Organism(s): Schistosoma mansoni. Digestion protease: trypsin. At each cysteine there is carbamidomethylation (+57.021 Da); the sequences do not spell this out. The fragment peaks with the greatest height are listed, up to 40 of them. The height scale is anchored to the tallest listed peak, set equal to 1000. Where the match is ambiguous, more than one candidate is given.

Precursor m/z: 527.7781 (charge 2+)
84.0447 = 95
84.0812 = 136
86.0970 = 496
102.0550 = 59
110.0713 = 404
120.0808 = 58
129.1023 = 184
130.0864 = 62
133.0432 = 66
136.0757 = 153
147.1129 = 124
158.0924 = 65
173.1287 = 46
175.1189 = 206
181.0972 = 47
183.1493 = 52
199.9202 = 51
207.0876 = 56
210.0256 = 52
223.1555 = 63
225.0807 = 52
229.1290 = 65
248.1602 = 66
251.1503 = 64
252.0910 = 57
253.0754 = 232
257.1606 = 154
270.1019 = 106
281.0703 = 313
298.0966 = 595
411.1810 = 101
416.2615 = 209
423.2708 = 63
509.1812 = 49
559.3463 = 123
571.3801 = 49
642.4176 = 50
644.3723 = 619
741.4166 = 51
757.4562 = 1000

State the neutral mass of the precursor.
It comes to 1053.542 Da, via (m/z − 1.00728) × 2.

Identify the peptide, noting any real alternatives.
CHLDIGLAR (prob. 99%)

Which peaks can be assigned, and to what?
m/z 86.10: imm L/I
m/z 110.07: imm H
m/z 133.04: a1
m/z 158.09: y1-NH3
m/z 175.12: y1
m/z 223.16: internal-HL-CO
m/z 229.13: y2-NH3
m/z 251.15: internal-HL
m/z 270.10: a2
m/z 298.10: b2
m/z 411.18: b3
m/z 416.26: y4
m/z 644.37: y6
m/z 757.46: y7

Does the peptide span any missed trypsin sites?
It has none.

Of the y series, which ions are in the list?
y1, y4, y6 and y7.

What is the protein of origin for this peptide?
Large ribosomal subunit protein uL18 (A0A5K4FC15), residues 144 to 152.

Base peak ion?
The peak at m/z 757.4562 belongs to y7, i.e. the last 7 residues (LDIGLAR), charge 1+.